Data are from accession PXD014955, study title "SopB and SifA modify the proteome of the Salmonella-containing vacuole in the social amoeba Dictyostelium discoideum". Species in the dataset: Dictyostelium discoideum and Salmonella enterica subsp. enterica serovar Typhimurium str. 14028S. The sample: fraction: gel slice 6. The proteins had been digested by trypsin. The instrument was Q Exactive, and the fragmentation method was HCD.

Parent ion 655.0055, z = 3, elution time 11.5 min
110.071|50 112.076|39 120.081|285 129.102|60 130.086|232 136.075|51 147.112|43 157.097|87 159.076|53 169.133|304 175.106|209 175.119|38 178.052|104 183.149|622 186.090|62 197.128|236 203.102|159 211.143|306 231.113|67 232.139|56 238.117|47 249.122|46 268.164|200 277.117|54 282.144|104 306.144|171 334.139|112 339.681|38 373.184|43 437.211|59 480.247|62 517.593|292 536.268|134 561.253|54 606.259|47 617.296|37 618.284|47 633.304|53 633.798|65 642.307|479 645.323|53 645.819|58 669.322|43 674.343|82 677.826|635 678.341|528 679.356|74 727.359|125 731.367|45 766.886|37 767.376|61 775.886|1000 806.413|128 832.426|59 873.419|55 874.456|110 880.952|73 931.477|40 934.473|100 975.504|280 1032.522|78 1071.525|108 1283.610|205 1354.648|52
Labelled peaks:
- 175.119: y1
- 232.139: y2
- 339.681: y6²⁺
- 806.413: y7
- 934.473: y8
- 1071.525: y9
- 536.268: y9²⁺
- 1283.610: y11
- 642.307: y11²⁺
- 1354.648: y12
- 677.826: y12²⁺
- 727.359: y13²⁺
- 775.886: y14²⁺
- 832.426: y15²⁺
- 880.952: y16²⁺
- 931.477: y17²⁺
- 203.102: b2
- 633.304: y11-H2O²⁺
- 633.798: y11-NH3²⁺
- 766.886: y14-H2O²⁺
- 767.376: y14-NH3²⁺
- 282.144: b3-H2O
- 874.456: b9-H2O
- 175.106: a2
- 169.133: int. PV-CO
- 183.149: int. PL-CO
- 197.128: int. PV
- 211.143: int. PL
- 231.113: int. TF-H2O
- 249.122: int. TF
- 268.164: int. PVA
- 306.144: int. TFG
- 480.247: int. PVAPD
- 606.259: int. PDHQQ
- 110.071: immonium H
- 120.081: immonium F
What it could be:
* TTPLPVAPDHQQPTTFGR | 99%
PTMs: none; Formula: C87H135N25O27; Calculated mass: 1961.9959 Da; Precursor mass error: -0.6 ppm; Intensity explained: 70%; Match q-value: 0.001; From protein: Syntaxin-7A (syn7A, Q54JY7); Species: Dictyostelium discoideum; Observed mass: 1961.995 Da